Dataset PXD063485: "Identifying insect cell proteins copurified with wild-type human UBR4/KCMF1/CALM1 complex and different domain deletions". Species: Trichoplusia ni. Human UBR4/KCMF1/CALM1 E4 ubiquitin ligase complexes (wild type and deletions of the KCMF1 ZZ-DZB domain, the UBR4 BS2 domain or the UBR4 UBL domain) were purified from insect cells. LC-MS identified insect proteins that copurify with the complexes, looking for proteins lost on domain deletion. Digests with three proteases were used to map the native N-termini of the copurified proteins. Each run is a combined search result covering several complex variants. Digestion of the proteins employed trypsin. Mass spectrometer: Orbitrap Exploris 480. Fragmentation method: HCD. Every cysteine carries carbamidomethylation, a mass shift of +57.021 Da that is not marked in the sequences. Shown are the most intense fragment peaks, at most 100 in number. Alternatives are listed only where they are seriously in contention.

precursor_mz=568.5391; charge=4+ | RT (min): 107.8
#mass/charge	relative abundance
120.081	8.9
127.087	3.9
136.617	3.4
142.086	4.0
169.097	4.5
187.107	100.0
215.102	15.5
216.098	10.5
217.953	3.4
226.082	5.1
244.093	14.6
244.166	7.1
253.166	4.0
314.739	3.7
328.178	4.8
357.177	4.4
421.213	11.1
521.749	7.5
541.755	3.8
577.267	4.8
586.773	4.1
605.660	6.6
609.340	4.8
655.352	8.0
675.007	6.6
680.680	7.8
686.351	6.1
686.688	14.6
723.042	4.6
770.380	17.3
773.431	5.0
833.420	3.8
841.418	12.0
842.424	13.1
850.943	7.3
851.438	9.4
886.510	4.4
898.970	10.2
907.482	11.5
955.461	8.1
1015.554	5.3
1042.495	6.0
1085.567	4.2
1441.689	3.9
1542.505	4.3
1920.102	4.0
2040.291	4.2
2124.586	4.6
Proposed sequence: DVNELLRFIESNADN(-17.03)GRTPK
Confidence: very weak, 35%
Peak labels: y2 +PK = 244.166; y6 = 655.352; y6^2 = 328.178; y7 +D = 770.380; y8 +A = 841.418; y8^2 = 421.213; y9 +N = 955.461; y10 +S = 1042.495; y10^2 = 521.749; y15^2 = 850.943; y16^2 +L = 907.482; y18^3 +NE = 686.351; b2 +DV = 215.102; y11-18^2 = 577.267; y15-17^2 = 842.424; y16-17^2 = 898.970; a2 = 187.107; internal NE-28 = 216.098; internal NE-18 = 226.082; internal NE = 244.093; internal NEL = 357.177; Imm-F = 120.081; y18^3 M+1 = 686.688; y15^2 M+1 = 851.438